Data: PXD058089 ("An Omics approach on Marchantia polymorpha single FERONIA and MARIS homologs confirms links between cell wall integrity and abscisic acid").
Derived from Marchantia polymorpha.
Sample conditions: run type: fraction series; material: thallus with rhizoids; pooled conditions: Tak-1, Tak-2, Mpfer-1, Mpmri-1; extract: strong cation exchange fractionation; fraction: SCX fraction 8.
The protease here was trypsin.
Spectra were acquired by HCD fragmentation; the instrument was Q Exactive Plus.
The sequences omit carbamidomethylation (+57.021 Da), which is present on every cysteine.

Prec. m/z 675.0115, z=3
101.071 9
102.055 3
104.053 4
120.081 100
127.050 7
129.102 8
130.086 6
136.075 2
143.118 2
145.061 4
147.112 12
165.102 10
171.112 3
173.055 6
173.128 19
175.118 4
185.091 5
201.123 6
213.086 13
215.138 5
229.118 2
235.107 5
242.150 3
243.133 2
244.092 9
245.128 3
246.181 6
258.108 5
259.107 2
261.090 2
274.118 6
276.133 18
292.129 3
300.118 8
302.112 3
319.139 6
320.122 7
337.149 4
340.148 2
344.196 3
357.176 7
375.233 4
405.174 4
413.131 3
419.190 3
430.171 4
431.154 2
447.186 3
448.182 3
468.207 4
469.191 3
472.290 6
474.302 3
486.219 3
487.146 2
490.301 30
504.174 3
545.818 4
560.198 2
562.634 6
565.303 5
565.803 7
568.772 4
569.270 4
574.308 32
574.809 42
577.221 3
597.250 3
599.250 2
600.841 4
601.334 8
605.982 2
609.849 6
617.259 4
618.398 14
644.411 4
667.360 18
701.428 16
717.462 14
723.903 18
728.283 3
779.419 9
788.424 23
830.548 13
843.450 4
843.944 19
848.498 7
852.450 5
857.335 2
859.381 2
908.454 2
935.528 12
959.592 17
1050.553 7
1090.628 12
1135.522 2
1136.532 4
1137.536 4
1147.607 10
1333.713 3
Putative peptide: GDFQELDQMEIVKPFVK, confident
Modified residues: none | Molecular formula: C92H143N21O28S | Theoretical neutral mass: 2022.0132 Da | Share of listed intensity explained: 60% | Bond coverage: 14 of 16 | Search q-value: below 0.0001 | Neutral mass: 2022.013 Da | Stretches of unproven order: G1-D2, P14-F15
Annotation: 101.07 is Imm-Q; 102.06 is Imm-E; 104.05 is Imm-M; 120.08 is Imm-F; 129.10 is y1-H2O; 130.09 is y1-NH3; 145.06 is a2; 147.11 is y1; 173.06 is b2; 201.12 is LD-CO internal; 215.14 is EL-CO internal; 229.12 is LD internal; 243.13 is EL internal; 244.09 is DQ internal; 245.13 is PF internal; 246.18 is y2; 258.11 is QE internal; 261.09 is ME internal; 276.13 is FQ internal; 292.13 is a3; 302.11 is b3-H2O; 320.12 is b3; 344.20 is PFV internal; 357.18 is LDQ internal; 405.17 is FQE internal; 430.17 is b4-H2O; 431.15 is b4-NH3; 448.18 is b4; 472.29 is y4-H2O; 486.22 is QELD internal; 490.30 is y4; 504.17 is DQME internal; 545.82 is y9^2+; 560.20 is b5-NH3; 577.22 is b5; 600.84 is y10-H2O^2+; 601.33 is y10-NH3^2+; 609.85 is y10^2+; 618.40 is y5; 667.36 is y11^2+; 717.46 is y6; 723.90 is y12^2+; 779.42 is y13-H2O^2+; 788.42 is y13^2+; 830.55 is y7; 843.45 is y14-H2O^2+; 843.94 is y14-NH3^2+; 852.45 is y14^2+; 959.59 is y8; 1090.63 is y9; 1333.71 is y11